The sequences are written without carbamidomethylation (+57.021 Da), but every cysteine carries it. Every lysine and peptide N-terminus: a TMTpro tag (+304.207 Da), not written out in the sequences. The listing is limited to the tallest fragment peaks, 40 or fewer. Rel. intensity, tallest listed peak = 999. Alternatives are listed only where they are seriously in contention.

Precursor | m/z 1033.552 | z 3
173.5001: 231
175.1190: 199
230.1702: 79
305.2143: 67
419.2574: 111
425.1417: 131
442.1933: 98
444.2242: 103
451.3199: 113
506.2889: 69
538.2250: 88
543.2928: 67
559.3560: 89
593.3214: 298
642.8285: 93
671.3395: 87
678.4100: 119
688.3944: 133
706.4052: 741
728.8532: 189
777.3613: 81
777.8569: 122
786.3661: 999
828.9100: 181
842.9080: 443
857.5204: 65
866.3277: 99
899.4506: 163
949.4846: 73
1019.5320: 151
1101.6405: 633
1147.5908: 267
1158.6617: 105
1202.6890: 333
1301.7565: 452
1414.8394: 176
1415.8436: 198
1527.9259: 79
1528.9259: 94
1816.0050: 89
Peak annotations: [(175.12, "y1+"), (305.21, "cleaved tag"), (419.26, "b1+"), (425.14, "int(HGDD)"), (442.19, "int(PSEQ)"), (444.22, "int(PFAQ)"), (506.29, "b2+"), (543.29, "int(PFAQV)"), (559.36, "y5+"), (593.32, "b3+"), (642.83, "b9++"), (671.34, "b10++"), (678.41, "a4+"), (688.39, "b4-H2O+"), (706.41, "b4+"), (728.85, "b11++"), (777.36, "b12-H2O++"), (777.86, "b12-NH3++"), (786.37, "b12++"), (842.91, "b13++"), (857.52, "y8+"), (899.45, "b14++"), (1019.53, "b7+"), (1101.64, "y10+"), (1147.59, "b8+"), (1202.69, "y11+"), (1301.76, "y12+"), (1414.84, "y13+"), (1415.84, "y13+ isotope"), (1527.93, "y14+"), (1528.93, "y14+ isotope")]
Candidate sequences:
#1 NSSLPSEQHGDDLIVTPFAQVLASLR | very strong, 99%
Calculated mass: 3097.6369 Da
Share of listed intensity explained: 87%
Cleavages seen: 17 of 25
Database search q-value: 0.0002
Protein match: 3',5'-cyclic-AMP phosphodiesterase 4B (Pde4b, P14646)
Position in protein: 152-177
Taxon: Rattus norvegicus

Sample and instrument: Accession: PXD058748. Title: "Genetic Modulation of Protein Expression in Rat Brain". Source species: Rattus norvegicus. Experimental condition: material: whole brain. The proteins underwent trypsin digestion. Acquired on Orbitrap Fusion with HCD.